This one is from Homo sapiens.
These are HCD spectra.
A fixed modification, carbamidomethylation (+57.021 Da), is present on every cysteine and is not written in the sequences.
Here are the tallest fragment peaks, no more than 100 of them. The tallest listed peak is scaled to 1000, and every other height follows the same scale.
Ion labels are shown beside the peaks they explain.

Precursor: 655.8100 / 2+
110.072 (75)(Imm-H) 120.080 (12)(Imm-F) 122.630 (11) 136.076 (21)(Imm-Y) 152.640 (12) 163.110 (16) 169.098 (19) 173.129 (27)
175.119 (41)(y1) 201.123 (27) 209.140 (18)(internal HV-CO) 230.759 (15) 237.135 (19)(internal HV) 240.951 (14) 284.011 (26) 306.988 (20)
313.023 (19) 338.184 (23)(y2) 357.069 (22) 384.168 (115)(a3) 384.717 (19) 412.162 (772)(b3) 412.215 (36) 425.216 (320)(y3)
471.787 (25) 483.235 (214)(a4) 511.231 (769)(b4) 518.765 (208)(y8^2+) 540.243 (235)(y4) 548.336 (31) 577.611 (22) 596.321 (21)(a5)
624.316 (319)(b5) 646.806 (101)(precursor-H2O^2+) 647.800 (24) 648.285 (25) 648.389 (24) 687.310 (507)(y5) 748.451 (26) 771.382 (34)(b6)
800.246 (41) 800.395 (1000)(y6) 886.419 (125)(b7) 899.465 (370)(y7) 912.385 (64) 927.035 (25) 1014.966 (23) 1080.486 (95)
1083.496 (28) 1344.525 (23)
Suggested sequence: [-17.0265]-QYHVLFDSYR
Confidence in the match: secure
Modifications: cyclisation to pyroglutamate on the N-terminus
Elemental formula: C62H83N15O17
Monoisotopic mass: 1309.6091 Da
Backbone bonds with an ion: 8 of 9
Precursor neutral mass: 1309.605 Da